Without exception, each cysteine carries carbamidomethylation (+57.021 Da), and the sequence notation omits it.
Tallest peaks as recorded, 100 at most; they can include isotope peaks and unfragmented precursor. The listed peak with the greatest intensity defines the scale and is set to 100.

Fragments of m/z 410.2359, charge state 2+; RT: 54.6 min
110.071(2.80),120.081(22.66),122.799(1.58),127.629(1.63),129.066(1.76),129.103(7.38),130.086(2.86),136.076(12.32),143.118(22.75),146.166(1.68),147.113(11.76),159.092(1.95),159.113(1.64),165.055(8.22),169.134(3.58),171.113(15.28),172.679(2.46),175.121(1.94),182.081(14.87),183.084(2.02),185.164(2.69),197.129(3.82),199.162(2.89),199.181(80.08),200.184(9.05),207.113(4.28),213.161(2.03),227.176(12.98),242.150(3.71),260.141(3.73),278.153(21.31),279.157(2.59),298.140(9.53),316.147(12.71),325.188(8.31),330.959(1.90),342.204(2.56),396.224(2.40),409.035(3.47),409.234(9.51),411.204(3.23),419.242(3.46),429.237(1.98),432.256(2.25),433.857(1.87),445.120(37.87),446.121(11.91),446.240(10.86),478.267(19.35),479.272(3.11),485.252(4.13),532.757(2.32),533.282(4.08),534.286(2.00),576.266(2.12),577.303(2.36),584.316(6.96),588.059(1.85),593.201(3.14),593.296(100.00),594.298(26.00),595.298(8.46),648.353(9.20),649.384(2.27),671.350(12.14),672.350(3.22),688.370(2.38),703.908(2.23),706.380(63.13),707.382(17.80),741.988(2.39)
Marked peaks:
mz,ion
147.113,y1 +K
278.153,y2 +M
478.267,y4 +SL
593.296,y5 +D
706.380,y6 +L
227.176,b2 +LL
342.204,b3 +D
429.237,b4 +S
129.103,y1-H2O
130.086,y1-NH3
260.141,y2-H2O
576.266,y5-NH3
688.370,y6-H2O
199.181,a2
200.184,a2 M+1
279.157,y2 M+1
479.272,y4 M+1
594.298,y5 M+1
595.298,y5 M+2
707.382,y6 M+1
Putative peptide: LLDSLMK (prob. 98%)
Modifications: none
Chemical formula: C36H66N8O11S
Calculated monoisotopic mass: 818.4572 Da
Error: +0.1 ppm
Explained intensity: 56%
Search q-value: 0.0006
Observed mass: 818.457 Da
Order not shown by the fragments: none

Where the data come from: Sample origin: Rattus norvegicus. Recorded for this sample: strain: Sprague-Dawley; material: primary hippocampal neurons; extract: streptavidin pull-down of biotinylated proteins. The proteins had been digested by trypsin. Fragmentation: HCD.